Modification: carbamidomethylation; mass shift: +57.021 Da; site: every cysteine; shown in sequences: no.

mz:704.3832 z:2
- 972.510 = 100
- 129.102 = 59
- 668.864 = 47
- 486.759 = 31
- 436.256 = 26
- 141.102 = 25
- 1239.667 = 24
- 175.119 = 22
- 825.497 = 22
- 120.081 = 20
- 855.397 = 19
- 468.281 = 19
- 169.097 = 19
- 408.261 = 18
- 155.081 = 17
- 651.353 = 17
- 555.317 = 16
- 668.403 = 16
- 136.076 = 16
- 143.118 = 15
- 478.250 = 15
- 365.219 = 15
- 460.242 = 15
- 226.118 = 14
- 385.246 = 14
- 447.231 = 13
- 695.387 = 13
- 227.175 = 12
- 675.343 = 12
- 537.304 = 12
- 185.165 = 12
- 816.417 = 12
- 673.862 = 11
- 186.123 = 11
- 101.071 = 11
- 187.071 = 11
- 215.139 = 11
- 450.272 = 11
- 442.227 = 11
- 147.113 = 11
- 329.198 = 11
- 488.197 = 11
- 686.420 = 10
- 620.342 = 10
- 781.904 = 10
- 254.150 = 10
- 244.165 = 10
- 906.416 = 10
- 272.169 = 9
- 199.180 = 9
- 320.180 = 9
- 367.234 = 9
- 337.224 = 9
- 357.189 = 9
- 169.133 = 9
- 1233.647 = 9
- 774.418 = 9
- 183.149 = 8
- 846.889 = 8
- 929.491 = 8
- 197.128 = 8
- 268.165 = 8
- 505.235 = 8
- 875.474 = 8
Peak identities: immonium Q at 101.071, a2 at 141.102, b2 at 169.097, y1 at 175.119, b3 at 226.118, GPL internal at 268.165, PGPL internal at 365.219, a5 at 408.261, b5 at 436.256, y4 at 447.231, y9-NH3++ at 478.250, y9++ at 486.759, y12++ at 620.342, y13++ at 668.864, y6 at 675.343, y7 at 774.418, y9 at 972.510, b13 at 1233.647, y12 at 1239.667
Candidate: APGPLPTVVEQSGR
How sure: firm, 99%
Other possibilities: n/a
PTMs: none
Explained intensity: 42%
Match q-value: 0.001
Stretches of unproven order: P4-L5, P6-T7, V9-E10, Q11-G13

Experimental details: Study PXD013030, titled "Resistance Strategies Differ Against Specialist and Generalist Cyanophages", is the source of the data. Sample conditions: organism: Synechococcus; treatment: uninfected. Digest: trypsin. Spectra were acquired by HCD fragmentation; the instrument was Q Exactive.